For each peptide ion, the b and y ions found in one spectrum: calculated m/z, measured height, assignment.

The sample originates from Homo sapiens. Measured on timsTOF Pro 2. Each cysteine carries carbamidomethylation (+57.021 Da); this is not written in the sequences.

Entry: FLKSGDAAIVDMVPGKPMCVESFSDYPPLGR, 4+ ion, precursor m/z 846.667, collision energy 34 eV
270.169 = 31 y5++
395.708 = 20 b8++
442.277 = 19 y4
452.250 = 31 b9++
501.785 = 24 b10++
526.264 = 37 y9++
539.330 = 71 y5
559.298 = 100 b11++
624.818 = 33 b12++
648.335 = 22 b6
674.352 = 52 b13++
702.393 = 33 y6
719.372 = 29 b7
790.409 = 54 b8
815.437 = 16 b16++
817.420 = 29 y7
903.493 = 19 b9
904.452 = 32 y8
1002.562 = 21 b10
1009.499 = 17 b19++
1018.982 = 87 y18++
1051.521 = 19 y9
1068.516 = 26 y19++
1117.589 = 14 b11
1134.036 = 4 y20++
1138.553 = 37 y10
1167.071 = 15 b22++
1191.550 = 26 y21++
1240.605 = 28 b23++
1241.084 = 23 y22++
1248.629 = 7 b12
1267.595 = 26 y11
1341.634 = 27 b25++
1347.698 = 17 b13
1423.166 = 21 b26++

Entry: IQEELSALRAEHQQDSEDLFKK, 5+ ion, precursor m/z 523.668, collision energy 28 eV
242.150 = 72 b2
268.184 = 64 y4++
422.276 = 68 y3
535.360 = 45 y4
555.277 = 77 y9++
650.387 = 100 y5
689.360 = 33 b12++
700.351 = 88 b6
779.430 = 63 y6
866.462 = 47 y7
981.489 = 14 y8
1001.503 = 30 y17++
1040.483 = 49 b18++
1109.547 = 7 y9

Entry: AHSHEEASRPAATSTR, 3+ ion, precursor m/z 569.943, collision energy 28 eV
296.135 = 51 b3
352.190 = 64 y7++
464.246 = 56 y4
503.228 = 51 b9++
573.797 = 75 y11++
638.318 = 27 y12++
703.373 = 68 y7
706.847 = 100 y13++
750.363 = 86 y14++